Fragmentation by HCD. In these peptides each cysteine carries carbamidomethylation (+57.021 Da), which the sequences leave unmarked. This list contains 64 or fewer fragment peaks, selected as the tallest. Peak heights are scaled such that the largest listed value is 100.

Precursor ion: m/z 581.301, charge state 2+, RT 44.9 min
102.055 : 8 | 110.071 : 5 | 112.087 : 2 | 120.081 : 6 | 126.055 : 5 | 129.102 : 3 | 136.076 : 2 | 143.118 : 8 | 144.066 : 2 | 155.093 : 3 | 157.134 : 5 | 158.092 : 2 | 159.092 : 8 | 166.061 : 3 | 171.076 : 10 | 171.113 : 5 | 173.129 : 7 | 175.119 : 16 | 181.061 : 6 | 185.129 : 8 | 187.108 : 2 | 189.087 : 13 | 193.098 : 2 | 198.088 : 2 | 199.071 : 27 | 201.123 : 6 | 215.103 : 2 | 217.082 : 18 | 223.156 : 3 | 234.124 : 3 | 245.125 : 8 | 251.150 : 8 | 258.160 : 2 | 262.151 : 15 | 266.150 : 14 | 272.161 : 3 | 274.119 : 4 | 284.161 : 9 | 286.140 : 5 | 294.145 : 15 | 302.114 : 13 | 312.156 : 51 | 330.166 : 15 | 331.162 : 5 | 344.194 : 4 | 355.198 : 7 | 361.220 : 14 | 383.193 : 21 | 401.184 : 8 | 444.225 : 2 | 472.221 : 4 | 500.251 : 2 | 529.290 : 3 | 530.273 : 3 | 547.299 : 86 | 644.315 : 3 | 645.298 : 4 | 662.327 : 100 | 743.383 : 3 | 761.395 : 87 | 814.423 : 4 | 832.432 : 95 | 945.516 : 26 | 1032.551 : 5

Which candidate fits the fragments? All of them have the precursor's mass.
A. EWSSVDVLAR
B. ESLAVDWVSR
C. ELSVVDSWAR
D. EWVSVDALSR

Final answer: B, ESLAVDWVSR. Matching b and y ions: 2 for A, 11 for B, 4 for C and 3 for D.

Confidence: confident
Ions assigned: 175.119 (y1) | 262.151 (y2) | 361.220 (y3) | 547.299 (y4) | 662.327 (y5) | 761.395 (y6) | 832.432 (y7) | 945.516 (y8) | 1032.551 (y9) | 217.082 (b2) | 330.166 (b3) | 158.092 (y1-NH3) | 245.125 (y2-NH3) | 344.194 (y3-NH3) | 529.290 (y4-H2O) | 530.273 (y4-NH3) | 644.315 (y5-H2O) | 645.298 (y5-NH3) | 743.383 (y6-H2O) | 814.423 (y7-H2O) | 199.071 (b2-H2O) | 312.156 (b3-H2O) | 383.193 (b4-H2O) | 102.055 (a1) | 189.087 (a2) | 143.118 (internal AV-CO) | 157.134 (internal LA-CO) | 171.113 (internal AV) | 173.129 (internal SL-CO) | 185.129 (internal LA) | 187.108 (internal VS) | 201.123 (internal SL) | 215.103 (internal VD) | 272.161 (internal SLA) | 274.119 (internal DW-CO) | 286.140 (internal AVD) | 302.114 (internal DW) | 401.184 (internal VDW) | 472.221 (internal AVDW) | 500.251 (internal VDWV) | 112.087 (immonium R-NH3) | 159.092 (immonium W)